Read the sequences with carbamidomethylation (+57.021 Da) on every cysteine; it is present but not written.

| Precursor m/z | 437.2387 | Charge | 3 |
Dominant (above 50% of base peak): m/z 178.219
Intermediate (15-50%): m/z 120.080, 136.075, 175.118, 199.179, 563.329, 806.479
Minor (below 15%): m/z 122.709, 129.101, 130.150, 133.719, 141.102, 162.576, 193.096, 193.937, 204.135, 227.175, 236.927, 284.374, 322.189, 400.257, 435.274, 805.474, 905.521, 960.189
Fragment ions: 175.118 -> y1 +R | 322.189 -> y2 +F | 435.274 -> y3 +L | 563.329 -> y4 +Q | 805.474 -> y5 +K[+114.0429] | 120.080 -> imm. F | 136.075 -> imm. Y
Proposed peptides: {"AGYNVK[+114.0429]QLFR": "99%"}
Elemental formula: C59H92N18O16
Mass error: +0.3 ppm
Intensity explained: 34%
Order not fixed by the main ion series: A1-V5

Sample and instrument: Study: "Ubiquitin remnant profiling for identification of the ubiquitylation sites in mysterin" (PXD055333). The biological material was derived from Homo sapiens. Sample details: strain: HEK293T; material: cells; genotype: mysterin ATPase mutant (K2426A/K2775A) overexpression; extract: K-ε-GG ubiquitin remnant peptide enrichment. Digested with trypsin. Recorded with HCD fragmentation (instrument: Orbitrap Fusion Lumos).